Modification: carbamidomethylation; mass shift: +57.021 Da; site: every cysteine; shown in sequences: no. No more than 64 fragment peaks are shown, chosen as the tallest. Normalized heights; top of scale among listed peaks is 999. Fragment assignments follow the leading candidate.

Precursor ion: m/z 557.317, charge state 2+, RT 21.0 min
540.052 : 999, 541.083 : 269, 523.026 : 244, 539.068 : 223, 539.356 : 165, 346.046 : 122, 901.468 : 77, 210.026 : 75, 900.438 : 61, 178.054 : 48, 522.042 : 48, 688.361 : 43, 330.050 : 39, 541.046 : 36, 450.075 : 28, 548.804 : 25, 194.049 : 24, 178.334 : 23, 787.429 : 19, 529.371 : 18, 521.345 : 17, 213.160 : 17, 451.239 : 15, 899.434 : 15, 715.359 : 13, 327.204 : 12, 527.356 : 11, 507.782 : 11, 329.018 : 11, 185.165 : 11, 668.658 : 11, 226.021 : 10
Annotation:
185.17  a2
213.16  b2
327.20  b3
451.24  y8^2
507.78  y9^2
548.80  p-NH3^2
688.36  y6
787.43  y7
901.47  y8
Proposed peptide: VLNVENGQLK
Conf.: 90%
Theoretical neutral mass: 1112.6190 Da; Matched intensity: 8%; Bonds covered: 4 of 9

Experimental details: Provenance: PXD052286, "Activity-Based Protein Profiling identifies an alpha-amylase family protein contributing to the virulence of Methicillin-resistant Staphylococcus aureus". Organism of origin: Staphylococcus aureus. Live cells labelled with biotinylated probes (2 µM) or DMSO, lysed in RIPA, streptavidin enrichment, on-bead trypsin digestion, C18 cleanup; nanoLC C18 60 min gradient, Orbitrap Exploris 480 DDA Top20; Proteome Discoverer 2.5. Sample conditions: strain: USA300 JE2; material: cells; medium: tryptic soy agar with 100 mM MgCl2; time: 24 h growth; extract: streptavidin enrichment of probe-labelled proteins. Enzymatic digestion was performed using trypsin. Fragmentation type: CID.